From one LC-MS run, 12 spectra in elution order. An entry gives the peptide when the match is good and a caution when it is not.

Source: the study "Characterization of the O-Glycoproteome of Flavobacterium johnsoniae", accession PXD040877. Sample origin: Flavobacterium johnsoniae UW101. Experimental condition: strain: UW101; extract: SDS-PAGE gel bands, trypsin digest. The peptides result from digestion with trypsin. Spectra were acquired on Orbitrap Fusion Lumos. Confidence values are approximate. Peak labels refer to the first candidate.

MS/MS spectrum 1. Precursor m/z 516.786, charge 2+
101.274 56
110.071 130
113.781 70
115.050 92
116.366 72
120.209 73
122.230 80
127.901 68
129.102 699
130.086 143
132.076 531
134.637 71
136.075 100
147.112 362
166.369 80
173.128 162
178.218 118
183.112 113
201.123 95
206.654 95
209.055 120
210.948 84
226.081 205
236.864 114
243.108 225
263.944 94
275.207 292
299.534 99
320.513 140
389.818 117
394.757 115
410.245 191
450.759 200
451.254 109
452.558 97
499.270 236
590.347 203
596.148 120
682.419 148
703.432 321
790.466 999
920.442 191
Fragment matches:
  147.112 y_1 +K
  275.207 y_2 +K
  590.347 y_5 +DSL
  703.432 y_6 +L
  790.466 y_7 +S
  243.108 b_2 +NQ
  129.102 y_1-H2O
  130.086 y_1-NH3
  450.759 y_8-H2O++
  451.254 y_8-NH3++
  226.081 b_2-NH3
  173.128 internal SL-CO
  183.112 internal SL-H2O
  201.123 internal SL
Putative peptide: NQSLDSLKK
Estimated probability: 0.95

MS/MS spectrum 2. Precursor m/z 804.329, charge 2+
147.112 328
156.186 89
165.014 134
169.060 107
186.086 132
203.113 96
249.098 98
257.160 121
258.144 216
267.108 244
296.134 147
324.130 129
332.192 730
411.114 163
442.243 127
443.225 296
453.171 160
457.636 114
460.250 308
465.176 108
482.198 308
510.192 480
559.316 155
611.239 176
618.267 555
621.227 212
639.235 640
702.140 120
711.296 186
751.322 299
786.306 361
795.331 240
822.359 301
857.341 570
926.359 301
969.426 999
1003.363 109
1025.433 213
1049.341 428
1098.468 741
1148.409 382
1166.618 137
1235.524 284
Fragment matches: none
Putative peptide: unassigned

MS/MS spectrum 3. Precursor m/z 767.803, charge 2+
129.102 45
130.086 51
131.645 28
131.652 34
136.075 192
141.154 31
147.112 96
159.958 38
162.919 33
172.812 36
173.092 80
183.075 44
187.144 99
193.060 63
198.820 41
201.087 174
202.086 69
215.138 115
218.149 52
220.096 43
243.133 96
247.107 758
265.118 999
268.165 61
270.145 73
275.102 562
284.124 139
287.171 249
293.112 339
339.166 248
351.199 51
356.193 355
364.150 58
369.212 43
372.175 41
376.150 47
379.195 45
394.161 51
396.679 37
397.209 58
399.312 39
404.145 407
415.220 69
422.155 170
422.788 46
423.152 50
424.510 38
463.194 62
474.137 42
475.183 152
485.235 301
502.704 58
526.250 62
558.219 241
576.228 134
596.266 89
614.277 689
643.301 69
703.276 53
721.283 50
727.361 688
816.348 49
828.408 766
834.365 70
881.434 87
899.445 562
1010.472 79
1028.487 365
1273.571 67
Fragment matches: none
Putative peptide: no confident match

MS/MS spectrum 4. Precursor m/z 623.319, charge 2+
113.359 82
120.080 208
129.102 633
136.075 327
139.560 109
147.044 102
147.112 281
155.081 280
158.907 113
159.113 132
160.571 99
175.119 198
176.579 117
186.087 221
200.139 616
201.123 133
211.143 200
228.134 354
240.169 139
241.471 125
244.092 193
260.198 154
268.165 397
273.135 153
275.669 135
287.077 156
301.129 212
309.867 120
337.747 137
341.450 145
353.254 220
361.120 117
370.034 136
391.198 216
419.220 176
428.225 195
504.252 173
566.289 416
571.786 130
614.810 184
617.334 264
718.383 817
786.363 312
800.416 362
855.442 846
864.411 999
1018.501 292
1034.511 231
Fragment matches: none
Putative peptide: none found

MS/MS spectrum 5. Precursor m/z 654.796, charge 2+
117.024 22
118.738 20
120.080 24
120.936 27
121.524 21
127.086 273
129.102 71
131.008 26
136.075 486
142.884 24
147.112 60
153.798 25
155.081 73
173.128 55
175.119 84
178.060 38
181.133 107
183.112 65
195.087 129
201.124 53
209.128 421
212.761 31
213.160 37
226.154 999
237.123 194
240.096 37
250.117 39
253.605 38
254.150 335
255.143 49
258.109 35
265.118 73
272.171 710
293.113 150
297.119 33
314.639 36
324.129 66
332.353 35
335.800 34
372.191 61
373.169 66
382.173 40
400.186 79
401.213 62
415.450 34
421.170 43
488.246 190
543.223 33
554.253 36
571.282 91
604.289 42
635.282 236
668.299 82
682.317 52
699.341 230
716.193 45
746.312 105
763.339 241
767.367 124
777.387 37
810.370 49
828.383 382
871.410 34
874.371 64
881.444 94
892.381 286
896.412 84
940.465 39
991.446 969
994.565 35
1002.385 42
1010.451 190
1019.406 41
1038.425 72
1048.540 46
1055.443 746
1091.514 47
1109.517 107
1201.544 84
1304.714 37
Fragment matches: none
Putative peptide: no reliable match
Several fragments fit a peptide of similar m/z: VTVNEVNYTDR (2+), giving y_1 175.119, b_2 201.124, y_4 554.253, y_5 668.299, y_6 767.367, y_7 896.412, y_8 1010.451, y_9 1109.517

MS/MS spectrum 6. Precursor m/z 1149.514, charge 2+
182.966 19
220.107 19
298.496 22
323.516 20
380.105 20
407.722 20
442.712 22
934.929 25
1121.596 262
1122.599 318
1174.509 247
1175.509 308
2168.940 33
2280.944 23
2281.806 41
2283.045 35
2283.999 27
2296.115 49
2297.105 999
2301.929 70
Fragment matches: none
Putative peptide: no reliable match

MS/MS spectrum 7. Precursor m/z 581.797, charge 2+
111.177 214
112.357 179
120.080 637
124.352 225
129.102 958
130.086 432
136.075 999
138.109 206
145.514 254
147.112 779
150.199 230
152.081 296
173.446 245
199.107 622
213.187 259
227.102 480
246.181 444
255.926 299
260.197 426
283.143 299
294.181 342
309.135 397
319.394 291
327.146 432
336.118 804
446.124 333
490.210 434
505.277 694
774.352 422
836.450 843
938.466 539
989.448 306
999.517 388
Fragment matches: none
Putative peptide: unassigned

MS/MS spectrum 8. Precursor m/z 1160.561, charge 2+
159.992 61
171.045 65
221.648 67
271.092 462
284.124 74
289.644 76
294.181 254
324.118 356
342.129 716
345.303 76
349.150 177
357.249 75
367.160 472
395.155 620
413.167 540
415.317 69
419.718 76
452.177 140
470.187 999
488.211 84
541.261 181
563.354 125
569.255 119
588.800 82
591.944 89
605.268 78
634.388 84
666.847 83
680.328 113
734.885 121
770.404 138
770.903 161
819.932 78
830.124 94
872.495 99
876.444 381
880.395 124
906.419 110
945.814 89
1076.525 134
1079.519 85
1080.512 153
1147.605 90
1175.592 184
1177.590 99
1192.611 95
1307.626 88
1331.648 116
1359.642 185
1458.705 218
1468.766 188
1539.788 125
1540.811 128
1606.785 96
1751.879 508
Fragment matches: none
Putative peptide: no peptide assigned

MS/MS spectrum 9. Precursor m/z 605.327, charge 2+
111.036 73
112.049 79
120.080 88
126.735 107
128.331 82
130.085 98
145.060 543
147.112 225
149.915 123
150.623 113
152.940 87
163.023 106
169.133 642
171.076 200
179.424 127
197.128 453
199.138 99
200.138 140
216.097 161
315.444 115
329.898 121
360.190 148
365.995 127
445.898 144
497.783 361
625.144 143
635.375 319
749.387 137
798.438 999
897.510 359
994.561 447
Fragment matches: none
Putative peptide: no confident match

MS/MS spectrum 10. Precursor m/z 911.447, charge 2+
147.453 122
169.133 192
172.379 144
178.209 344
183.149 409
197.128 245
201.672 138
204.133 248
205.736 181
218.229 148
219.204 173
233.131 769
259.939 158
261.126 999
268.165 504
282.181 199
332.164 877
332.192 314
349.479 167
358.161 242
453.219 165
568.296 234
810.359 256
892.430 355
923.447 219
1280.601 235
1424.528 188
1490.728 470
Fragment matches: none
Putative peptide: not identified

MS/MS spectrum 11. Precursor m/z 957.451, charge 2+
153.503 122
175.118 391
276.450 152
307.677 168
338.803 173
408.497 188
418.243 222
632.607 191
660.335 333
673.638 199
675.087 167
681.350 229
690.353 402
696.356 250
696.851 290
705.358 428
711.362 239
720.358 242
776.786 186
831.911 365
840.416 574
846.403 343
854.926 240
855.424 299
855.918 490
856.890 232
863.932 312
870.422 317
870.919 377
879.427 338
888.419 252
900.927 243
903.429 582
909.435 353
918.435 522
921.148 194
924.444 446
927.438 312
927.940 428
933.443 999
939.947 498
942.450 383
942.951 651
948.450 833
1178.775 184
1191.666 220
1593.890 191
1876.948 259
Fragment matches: none
Putative peptide: unassigned

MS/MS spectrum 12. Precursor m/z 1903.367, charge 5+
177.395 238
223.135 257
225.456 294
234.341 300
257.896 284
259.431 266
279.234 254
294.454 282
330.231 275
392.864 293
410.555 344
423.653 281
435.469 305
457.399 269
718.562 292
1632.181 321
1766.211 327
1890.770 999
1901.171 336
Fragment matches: none
Putative peptide: none found